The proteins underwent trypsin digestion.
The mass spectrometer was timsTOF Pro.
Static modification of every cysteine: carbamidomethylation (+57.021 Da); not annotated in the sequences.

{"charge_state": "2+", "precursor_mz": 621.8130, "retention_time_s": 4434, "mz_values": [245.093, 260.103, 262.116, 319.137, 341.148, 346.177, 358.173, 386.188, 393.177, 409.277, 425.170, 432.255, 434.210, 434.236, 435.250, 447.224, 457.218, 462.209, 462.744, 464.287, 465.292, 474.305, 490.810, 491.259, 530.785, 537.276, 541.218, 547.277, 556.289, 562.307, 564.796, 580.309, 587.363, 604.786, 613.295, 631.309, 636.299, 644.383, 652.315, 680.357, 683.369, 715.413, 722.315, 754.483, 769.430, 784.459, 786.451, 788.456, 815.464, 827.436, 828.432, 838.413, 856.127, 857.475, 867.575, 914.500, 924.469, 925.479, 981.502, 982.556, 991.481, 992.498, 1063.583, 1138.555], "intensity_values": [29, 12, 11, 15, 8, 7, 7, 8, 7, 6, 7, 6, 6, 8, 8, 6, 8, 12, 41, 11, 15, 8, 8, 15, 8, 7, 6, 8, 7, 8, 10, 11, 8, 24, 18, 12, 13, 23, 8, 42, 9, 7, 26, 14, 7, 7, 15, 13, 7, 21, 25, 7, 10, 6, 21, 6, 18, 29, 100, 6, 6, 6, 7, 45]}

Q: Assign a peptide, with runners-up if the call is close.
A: NFGPFTDGFIK
ID confidence: 99%

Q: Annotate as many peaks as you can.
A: 245.09 is b2-NH3 | 262.12 is b2 | 319.14 is b3 | 346.18 is internal PFT | 462.74 is y8++ | 464.29 is y4 | 491.26 is y9++ | 564.80 is y10++ | 613.30 is p-NH3++ | 680.36 is y6 | 827.44 is y7 | 924.47 is y8 | 981.50 is y9

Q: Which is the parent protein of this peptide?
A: ornithine aminotransferase (BKM63_22545, A0A1J7CDK2), residues 168 to 178 (shared; other genes: 1).

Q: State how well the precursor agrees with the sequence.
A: The calculated m/z is 621.8113, so the error is +2.7 ppm.